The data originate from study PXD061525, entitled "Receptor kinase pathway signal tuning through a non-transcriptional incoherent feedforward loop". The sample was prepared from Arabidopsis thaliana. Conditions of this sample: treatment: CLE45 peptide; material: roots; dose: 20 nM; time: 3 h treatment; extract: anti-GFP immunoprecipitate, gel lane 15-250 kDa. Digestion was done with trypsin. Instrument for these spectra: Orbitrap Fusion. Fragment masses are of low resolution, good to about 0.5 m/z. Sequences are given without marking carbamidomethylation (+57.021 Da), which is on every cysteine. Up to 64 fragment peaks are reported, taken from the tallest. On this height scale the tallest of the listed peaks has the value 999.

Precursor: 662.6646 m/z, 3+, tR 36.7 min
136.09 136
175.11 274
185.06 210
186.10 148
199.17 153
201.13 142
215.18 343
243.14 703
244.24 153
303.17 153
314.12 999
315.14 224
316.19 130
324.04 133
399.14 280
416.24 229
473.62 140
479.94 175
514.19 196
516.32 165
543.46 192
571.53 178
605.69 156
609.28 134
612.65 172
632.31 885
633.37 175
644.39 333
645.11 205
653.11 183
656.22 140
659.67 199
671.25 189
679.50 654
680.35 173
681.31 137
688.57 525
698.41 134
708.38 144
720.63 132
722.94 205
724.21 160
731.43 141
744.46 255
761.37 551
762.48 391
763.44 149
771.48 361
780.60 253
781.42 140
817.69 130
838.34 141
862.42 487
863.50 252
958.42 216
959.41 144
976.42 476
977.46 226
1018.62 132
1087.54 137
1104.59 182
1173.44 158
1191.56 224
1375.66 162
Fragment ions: 175.11 [y1+ +R], 303.17 [y2+ +Q], 416.24 [y3+ +I], 632.31 [y5+ +SE], 761.37 [y6+ +E], 862.42 [y7+ +T], 976.42 [y8+ +N], 1104.59 [y10+ +GA], 1191.56 [y11+ +S], 1375.66 [y13+ +PS], 688.57 [y13++], 780.60 [y15++ +PS], 243.14 [b2+ +IE], 314.12 [b3+ +A], 708.38 [b7+], 958.42 [y8-H2O+], 679.50 [y13-H2O++], 722.94 [y14-H2O++], 771.48 [y15-H2O++], 215.18 [a2+], 633.37 [y5+ isotope], 863.50 [y7+ isotope], 977.46 [y8+ isotope]
Likeliest peptide: IEALPSPSSGANTESEIQR
Reliability: very high
Mods: none
Formula: C82H136N24O33
Calculated mass: 1984.9702 Da
Precursor error: +0.9 ppm
Explained intensity: 55%
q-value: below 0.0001
Measured neutral mass: 1984.972 Da